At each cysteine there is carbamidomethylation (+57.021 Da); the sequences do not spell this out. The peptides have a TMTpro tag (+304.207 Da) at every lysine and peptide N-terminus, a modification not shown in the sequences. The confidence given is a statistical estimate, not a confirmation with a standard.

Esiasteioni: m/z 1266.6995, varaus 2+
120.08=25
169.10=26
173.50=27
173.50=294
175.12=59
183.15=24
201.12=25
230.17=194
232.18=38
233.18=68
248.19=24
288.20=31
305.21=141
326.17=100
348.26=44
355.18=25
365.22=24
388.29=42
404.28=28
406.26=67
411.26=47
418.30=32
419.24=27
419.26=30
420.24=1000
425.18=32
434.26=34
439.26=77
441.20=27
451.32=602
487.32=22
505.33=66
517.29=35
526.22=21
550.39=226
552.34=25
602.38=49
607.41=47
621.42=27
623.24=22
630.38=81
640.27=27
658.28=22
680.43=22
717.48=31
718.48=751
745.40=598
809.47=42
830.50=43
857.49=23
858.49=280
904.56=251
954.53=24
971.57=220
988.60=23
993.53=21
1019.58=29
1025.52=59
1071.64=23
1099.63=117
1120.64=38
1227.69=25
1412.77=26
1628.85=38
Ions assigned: internal-PA at 169.10, whole tag at 305.21, internal-PLD at 326.17, internal-WPA at 355.18, b1 at 420.24, internal-PLDI at 439.26, y1 at 451.32, b2 at 517.29, y2 at 550.39, internal-PLDII at 552.34, a3 at 602.38, y3 at 621.42, b3 at 630.38, y4 at 718.48, b4 at 745.40, a5 at 830.50, b5 at 858.49, y5 at 904.56, b6 at 971.57, y6 at 1019.58, a7 at 1071.64, b7 at 1099.63, y7 at 1120.64, b8 at 1227.69, b10 at 1412.77, b12 at 1628.85
Ranking:
- DPLDIIQQGQTDWPAVK (near certain)
Modified residues: only the fixed ones
Calculated monoisotopic mass: 2531.3881 Da
Error: -1.4 ppm
Observed mass: 2531.384 Da

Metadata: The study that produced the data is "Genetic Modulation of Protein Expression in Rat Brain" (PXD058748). Species: Rattus norvegicus. Conditions of this sample: material: whole brain. Protease for the digest: trypsin. How were the spectra acquired? On Orbitrap Fusion, using HCD.